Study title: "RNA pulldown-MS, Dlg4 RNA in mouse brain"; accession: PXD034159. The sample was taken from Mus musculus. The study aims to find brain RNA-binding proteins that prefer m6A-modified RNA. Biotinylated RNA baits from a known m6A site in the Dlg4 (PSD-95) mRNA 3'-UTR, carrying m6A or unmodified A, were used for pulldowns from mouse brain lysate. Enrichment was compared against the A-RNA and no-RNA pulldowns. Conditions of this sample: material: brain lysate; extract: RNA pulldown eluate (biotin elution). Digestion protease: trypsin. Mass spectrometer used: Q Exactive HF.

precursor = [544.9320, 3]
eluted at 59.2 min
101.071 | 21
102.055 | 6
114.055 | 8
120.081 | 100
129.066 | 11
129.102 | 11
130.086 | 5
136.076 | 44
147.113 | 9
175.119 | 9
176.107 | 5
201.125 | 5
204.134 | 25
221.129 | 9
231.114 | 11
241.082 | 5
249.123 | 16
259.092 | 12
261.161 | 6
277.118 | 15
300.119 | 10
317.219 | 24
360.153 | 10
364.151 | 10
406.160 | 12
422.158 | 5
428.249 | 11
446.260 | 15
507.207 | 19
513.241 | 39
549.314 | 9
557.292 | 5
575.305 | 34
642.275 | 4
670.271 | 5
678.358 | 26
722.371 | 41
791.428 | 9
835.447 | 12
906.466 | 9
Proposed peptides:
1. FTEEYQLFEELGK | 99%
Mods: none
Molecular formula: C76H109N15O25
Matched intensity: 76%
Bonds covered: 10 of 12
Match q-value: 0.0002
Protein: Calcium/calmodulin-dependent protein kinase type II subunit alpha (Camk2a, P11798)
Precursor neutral mass: 1631.774 Da
Residues whose order the peaks leave open: F1-T2
Assignments:
101.071 | 21 [Imm-Q]
102.055 | 6 [Imm-E]
114.055 | 8 [n/a]
120.081 | 100 [Imm-F]
129.066 | 11 [n/a]
129.102 | 11 [y1-18]
130.086 | 5 [y1-17]
136.076 | 44 [Imm-Y]
147.113 | 9 [y1]
175.119 | 9 [n/a]
176.107 | 5 [n/a]
201.125 | 5 [n/a]
204.134 | 25 [y2]
221.129 | 9 [a2]
231.114 | 11 [b2-18]
241.082 | 5 [EE-18 internal]
249.123 | 16 [b2]
259.092 | 12 [EE internal]
261.161 | 6 [LF internal]
277.118 | 15 [FE internal]
300.119 | 10 [n/a]
317.219 | 24 [y3]
360.153 | 10 [b3-18]
364.151 | 10 [n/a]
406.160 | 12 [FEE internal]
422.158 | 5 [EEY internal]
428.249 | 11 [y4-18]
446.260 | 15 [y4]
507.207 | 19 [b4]
513.241 | 39 [n/a]
549.314 | 9 [n/a]
557.292 | 5 [y5-18]
575.305 | 34 [y5]
642.275 | 4 [a5]
670.271 | 5 [b5]
678.358 | 26 [n/a]
722.371 | 41 [y6]
791.428 | 9 [n/a]
835.447 | 12 [y7]
906.466 | 9 [n/a]